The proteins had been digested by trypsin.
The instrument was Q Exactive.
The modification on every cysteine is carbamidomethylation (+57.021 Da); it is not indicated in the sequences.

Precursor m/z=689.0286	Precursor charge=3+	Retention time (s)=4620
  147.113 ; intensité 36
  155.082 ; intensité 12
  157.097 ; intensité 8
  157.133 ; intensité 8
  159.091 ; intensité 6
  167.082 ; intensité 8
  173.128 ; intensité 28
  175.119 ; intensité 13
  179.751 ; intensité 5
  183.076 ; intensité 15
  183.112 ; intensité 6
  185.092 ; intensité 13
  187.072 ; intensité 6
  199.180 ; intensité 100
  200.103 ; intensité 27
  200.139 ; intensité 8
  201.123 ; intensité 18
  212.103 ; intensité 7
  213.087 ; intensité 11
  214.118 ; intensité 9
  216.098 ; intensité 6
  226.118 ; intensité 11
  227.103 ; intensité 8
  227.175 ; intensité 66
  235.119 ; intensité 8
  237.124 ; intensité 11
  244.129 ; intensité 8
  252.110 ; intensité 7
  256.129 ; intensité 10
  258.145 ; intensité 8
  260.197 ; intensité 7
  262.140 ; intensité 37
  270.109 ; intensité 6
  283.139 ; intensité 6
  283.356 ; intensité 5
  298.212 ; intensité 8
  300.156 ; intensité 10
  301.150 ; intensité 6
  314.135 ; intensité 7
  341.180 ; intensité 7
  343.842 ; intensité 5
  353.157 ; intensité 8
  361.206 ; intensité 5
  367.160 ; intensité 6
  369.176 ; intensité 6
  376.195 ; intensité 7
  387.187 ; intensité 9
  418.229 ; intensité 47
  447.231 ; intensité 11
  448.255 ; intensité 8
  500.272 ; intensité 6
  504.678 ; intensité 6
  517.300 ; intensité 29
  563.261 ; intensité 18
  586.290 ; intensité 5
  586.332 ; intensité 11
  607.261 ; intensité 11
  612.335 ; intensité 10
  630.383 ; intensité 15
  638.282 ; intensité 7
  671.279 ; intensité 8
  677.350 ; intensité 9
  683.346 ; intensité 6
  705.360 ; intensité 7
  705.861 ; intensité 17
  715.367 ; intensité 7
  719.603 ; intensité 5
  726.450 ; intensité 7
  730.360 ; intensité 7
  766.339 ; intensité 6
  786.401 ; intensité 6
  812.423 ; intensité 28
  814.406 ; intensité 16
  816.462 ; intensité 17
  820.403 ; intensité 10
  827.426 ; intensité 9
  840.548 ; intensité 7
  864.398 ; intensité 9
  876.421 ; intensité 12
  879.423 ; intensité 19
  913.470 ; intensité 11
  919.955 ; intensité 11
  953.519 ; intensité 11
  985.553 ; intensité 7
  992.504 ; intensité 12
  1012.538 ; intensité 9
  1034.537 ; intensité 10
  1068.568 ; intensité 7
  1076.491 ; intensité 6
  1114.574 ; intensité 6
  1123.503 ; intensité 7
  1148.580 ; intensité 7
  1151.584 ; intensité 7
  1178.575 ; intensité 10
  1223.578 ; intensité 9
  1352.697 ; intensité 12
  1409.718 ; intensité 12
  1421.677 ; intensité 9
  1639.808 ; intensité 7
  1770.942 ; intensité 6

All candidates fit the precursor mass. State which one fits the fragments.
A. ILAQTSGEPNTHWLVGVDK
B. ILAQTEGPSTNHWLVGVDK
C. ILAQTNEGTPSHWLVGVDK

Answer: B
The b and y ions that match come to 13 for A, 16 for B and 14 for C.

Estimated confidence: almost certain
What each peak is: 199.180 = a2, 227.175 = b2, 418.229 = y4, 262.140 = y2, 147.113 = y1, 517.300 = y5, 816.462 = y7, 630.383 = y6, 1352.697 = y12, 1409.718 = y13, 953.519 = y8, 919.955 = y17++, 820.403 = y15++, 298.212 = b3, 353.157 = int TNH, 244.129 = y2-H2O, 1151.584 = y10-NH3, 1639.808 = y15, 705.360 = y13++, 283.139 = int AQT-H2O, 159.091 = imm W, 683.346 = precursor-NH3+++, 301.150 = int AQT, 500.272 = y5-NH3, 361.206 = y3